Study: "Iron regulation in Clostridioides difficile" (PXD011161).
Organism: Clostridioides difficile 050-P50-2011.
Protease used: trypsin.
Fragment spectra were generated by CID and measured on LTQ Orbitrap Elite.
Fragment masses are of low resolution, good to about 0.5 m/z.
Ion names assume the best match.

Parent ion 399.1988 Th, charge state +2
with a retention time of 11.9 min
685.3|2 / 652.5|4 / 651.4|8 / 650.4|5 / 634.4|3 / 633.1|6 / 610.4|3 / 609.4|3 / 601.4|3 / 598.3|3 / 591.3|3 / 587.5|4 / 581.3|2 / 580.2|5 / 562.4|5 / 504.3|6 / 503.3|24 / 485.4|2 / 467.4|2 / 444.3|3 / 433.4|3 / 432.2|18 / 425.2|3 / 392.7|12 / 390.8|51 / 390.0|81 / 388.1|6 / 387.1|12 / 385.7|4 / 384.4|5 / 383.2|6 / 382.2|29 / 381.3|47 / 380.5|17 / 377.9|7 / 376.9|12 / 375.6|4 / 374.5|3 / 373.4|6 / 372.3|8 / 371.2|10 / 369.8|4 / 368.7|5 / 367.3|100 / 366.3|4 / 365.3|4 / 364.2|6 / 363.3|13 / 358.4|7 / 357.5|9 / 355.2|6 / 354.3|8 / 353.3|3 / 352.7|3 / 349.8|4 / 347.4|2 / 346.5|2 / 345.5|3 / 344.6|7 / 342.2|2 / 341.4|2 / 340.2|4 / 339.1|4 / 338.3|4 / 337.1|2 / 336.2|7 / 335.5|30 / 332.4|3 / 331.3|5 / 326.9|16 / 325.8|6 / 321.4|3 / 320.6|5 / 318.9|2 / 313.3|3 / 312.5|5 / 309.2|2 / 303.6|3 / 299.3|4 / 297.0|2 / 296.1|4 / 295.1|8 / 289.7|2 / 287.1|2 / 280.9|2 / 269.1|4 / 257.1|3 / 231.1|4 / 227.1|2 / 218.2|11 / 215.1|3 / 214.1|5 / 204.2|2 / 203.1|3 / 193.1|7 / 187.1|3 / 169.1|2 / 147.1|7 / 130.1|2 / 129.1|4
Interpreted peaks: 147.1 is y1, 218.2 is y2, 331.3 is y3, 432.2 is y4, 503.3 is y5, 650.4 is y6, 295.1 is b2, 580.2 is b5, 651.4 is b6, 390.0 is p-H2O^2+, 433.4 is y4 isotope, 504.3 is y5 isotope, 581.3 is b5 isotope, 652.5 is b6 isotope
Match: M(ox)M(ox)ATIAK (99%)
Molecular formula: C32H60N8O11S2 | Theoretical neutral mass: 796.3823 Da | Precursor mass error: +0.9 ppm | Share of listed intensity explained: 22% | Cleavages seen: 6 of 6 | Protein: Pyruvate kinase (pyk, A0AB74R186) | Species: Clostridioides difficile | Order not shown by the fragments: none